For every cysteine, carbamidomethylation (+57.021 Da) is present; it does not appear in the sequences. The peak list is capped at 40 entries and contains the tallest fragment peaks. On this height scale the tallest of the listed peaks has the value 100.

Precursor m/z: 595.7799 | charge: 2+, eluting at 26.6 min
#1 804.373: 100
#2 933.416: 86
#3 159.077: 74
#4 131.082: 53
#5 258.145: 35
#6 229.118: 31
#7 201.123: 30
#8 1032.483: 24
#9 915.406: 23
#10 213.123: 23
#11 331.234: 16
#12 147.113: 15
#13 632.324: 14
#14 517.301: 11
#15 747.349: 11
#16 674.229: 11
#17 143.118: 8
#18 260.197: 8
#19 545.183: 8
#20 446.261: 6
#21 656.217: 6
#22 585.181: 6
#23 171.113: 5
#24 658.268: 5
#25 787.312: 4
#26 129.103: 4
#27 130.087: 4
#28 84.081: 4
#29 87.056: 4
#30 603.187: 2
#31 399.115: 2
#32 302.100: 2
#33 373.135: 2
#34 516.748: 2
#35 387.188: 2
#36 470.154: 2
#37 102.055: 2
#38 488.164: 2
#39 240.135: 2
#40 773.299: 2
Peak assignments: {"147.11": "y1 +K", "260.20": "y2 +I", "331.23": "y3 +A", "446.26": "y4 +D", "517.30": "y5 +A", "632.32": "y6 +D", "747.35": "y7 +D", "804.37": "y8 +G", "933.42": "y9 +E", "1032.48": "y10 +V", "516.75": "y10 2+", "159.08": "b2 +SA", "258.15": "b3 +V", "387.19": "b4 +E", "129.10": "y1-H2O", "130.09": "y1-NH3", "915.41": "y9-H2O", "240.14": "b3-H2O", "131.08": "a2", "143.12": "AV-CO internal", "171.11": "AV internal", "201.12": "VE-CO internal", "229.12": "VE internal", "302.10": "EGD internal", "373.14": "DADA internal", "84.08": "K-NH3 immonium", "102.06": "E immonium"}
Interpretation: SAVEGDDADAIK, 0.99
Precursor error: -0.9 ppm | Explained intensity: 88% | Backbone bonds with an ion: 10 of 11 | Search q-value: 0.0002 | Source protein: Chaperone protein DnaK (dnaK, A0ABX6EHL0) | Position in protein: 569-580 | Measured neutral mass: 1189.545 Da | Order not shown by the fragments: S1-A2

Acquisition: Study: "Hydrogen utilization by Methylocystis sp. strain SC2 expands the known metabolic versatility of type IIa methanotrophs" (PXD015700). Sample species: Methylocystis hydrogenophila. Experimental condition: strain: SC2; material: cells. Protein cleavage by trypsin. Instrument used: Q Exactive.